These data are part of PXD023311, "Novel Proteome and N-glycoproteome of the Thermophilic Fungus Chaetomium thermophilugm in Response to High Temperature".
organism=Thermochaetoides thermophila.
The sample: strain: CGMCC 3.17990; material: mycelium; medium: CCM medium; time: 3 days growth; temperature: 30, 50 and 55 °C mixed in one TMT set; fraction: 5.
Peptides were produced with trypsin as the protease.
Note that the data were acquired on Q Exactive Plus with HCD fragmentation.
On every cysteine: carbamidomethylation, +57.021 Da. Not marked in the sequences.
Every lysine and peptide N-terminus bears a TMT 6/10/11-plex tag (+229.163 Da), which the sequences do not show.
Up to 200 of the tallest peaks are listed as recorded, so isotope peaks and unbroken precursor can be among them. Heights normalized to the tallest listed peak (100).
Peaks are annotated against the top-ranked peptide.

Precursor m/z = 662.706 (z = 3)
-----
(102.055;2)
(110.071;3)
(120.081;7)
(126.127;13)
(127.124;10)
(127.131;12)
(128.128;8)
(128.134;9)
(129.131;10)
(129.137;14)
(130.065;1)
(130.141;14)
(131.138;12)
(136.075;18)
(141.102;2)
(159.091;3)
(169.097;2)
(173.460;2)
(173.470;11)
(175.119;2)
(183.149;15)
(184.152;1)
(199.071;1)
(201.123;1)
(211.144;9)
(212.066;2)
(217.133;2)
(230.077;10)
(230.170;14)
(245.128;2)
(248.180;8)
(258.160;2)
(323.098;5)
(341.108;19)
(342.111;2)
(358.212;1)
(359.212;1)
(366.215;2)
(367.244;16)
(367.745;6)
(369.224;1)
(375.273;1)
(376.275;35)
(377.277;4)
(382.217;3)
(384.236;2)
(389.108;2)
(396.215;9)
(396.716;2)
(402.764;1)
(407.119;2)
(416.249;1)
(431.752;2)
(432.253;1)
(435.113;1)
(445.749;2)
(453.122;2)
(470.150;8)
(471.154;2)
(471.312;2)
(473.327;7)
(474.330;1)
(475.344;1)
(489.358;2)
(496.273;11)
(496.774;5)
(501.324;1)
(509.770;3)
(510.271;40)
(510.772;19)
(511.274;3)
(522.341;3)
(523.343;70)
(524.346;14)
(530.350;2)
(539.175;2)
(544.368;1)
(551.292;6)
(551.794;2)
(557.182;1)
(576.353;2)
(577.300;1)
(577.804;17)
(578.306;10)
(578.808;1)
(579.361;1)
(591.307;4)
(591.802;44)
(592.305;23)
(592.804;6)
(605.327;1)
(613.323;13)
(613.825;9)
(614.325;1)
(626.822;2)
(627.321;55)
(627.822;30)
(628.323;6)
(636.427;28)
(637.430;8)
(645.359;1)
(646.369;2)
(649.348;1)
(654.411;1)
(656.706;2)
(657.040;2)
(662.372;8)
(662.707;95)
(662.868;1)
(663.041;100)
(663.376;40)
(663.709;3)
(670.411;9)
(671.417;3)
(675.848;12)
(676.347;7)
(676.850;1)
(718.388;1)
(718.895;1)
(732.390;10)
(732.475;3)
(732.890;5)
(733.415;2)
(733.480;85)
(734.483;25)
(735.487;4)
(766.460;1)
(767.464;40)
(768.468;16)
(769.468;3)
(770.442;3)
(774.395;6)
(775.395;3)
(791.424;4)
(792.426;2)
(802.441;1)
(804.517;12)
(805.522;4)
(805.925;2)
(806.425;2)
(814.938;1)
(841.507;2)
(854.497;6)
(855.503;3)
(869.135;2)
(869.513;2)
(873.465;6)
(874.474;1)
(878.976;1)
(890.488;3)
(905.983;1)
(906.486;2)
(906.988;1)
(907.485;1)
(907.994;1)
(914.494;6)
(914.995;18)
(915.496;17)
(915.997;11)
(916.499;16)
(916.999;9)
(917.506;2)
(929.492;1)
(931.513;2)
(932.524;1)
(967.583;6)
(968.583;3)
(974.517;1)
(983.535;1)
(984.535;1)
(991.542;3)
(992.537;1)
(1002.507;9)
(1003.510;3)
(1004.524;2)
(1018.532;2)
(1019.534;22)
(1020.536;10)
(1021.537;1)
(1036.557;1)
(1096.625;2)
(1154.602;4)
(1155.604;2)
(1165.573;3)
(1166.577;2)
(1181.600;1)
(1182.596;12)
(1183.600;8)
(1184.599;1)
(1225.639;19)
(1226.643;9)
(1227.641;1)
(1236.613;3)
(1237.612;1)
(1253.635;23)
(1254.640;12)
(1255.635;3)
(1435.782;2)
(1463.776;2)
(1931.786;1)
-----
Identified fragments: imm E (102.055), imm F (120.081), reporter (126.127), reporter (127.124), reporter (127.131), reporter (128.128), reporter (128.134), reporter (129.131), reporter (129.137), reporter (130.141), reporter (131.138), imm Y (136.075), internal-AP-CO (141.102), internal-AP (169.097), internal-PL-CO (183.149), internal-PL-CO+i (184.152), internal-PL (211.144), intact tag (230.170), b2²⁺ (258.160), internal-PLF (358.212), y4²⁺ (367.244), y4²⁺+i (367.745), y1 (376.275), y1+i (377.277), b4²⁺ (396.215), b4²⁺+i (396.716), y5²⁺ (402.764), b5²⁺ (445.749), b6²⁺ (510.271), b6²⁺+i (510.772), b6²⁺+2i (511.274), y2 (523.343), y2+i (524.346), b7²⁺ (591.802), b7²⁺+i (592.305), b7²⁺+2i (592.804), b8²⁺ (627.321), b8²⁺+i (627.822), b8²⁺+2i (628.323), y3 (636.427), y3+i (637.430), b3-NH3 (645.359), prec-H2O³⁺ (656.706), prec-H2O³⁺+i (657.040), prec³⁺ (662.707), prec³⁺+i (663.041), prec³⁺+2i (663.376), prec³⁺+3i (663.709), b9²⁺ (675.848), b9²⁺+i (676.347), b9²⁺+2i (676.850), b10²⁺ (732.390), b10²⁺+i (732.890), y4 (733.480), y4+i (734.483), y4+2i (735.487), b4-NH3 (774.395), b4-NH3+i (775.395), b4 (791.424), b4+i (792.426), y5 (804.517), y5+i (805.522), b11²⁺ (805.925), b11²⁺+i (806.425), b5-NH3 (873.465), b5-NH3+i (874.474), b5 (890.488), y6 (967.583), y6+i (968.583), a6 (991.542), a6+i (992.537), b6-NH3 (1002.507), b6-NH3+i (1003.510), b6 (1019.534), b6+i (1020.536), b6+2i (1021.537), y7 (1096.625), a7 (1154.602), a7+i (1155.604), b7-NH3 (1165.573), b7-NH3+i (1166.577), b7 (1182.596), b7+i (1183.600), b7+2i (1184.599), a8 (1225.639), a8+i (1226.643), a8+2i (1227.641), b8-NH3 (1236.613), b8-NH3+i (1237.612), b8 (1253.635), b8+i (1254.640), b8+2i (1255.635), a10 (1435.782), b10 (1463.776)
Possible peptides:
1. ERFEVEYAPLFK, 85%
2. REFEVEYAPLFK, 15%
These differ by one swap of neighbours.
PTMs: only the fixed ones; Formula: C89[13C]8H146N18[15N]2O24; Source protein: NADP-dependent oxidoreductase domain-containing protein (CTHT_0073980, G0SI00); Observed mass: 1985.096 Da; Order not fixed by the main ion series: E1-R2, F3-E4